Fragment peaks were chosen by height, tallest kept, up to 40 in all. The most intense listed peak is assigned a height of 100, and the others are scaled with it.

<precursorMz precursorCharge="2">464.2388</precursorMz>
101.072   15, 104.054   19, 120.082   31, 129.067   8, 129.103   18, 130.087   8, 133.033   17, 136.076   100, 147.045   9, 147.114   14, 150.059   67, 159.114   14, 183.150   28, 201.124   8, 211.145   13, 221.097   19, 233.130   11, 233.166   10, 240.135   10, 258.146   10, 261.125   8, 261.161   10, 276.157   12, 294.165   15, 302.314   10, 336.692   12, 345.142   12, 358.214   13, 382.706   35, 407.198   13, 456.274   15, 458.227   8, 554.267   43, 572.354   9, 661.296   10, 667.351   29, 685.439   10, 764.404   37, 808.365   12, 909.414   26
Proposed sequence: YPIFMEK
Match confidence: very high, 99%
Monoisotopic mass: 926.4572 Da
Mass error: +6.3 ppm
Intensity explained: 60%
Cleavages seen: 6 of 6
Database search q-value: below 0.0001
Source protein: 26S proteasome non-ATPase regulatory subunit 5 (PSMD5, Q0P5A6)
Protein's organism: Bos taurus
Order not shown by the fragments: none
Ion assignments: 136.08 (immonium Y) | 554.27 (y4) | 764.40 (y6) | 382.71 (y6(2+)) | 120.08 (immonium F) | 667.35 (y5) | 183.15 (internal PI-CO) | 104.05 (immonium M) | 129.10 (y1-H2O) | 147.11 (y1) | 211.15 (internal PI) | 407.20 (y3) | 358.21 (internal PIF) | 276.16 (y2) | 233.13 (a2) | 258.15 (y2-H2O) | 233.17 (internal IF-CO) | 261.16 (internal IF) | 261.13 (b2) | 130.09 (y1-NH3)

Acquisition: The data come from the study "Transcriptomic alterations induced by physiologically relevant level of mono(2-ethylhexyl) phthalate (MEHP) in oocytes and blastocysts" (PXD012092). Origin (species): Bos taurus. Sample details: material: in vitro matured oocytes (pool of 200). The proteins were cleaved with trypsin. Instrument used: Q Exactive.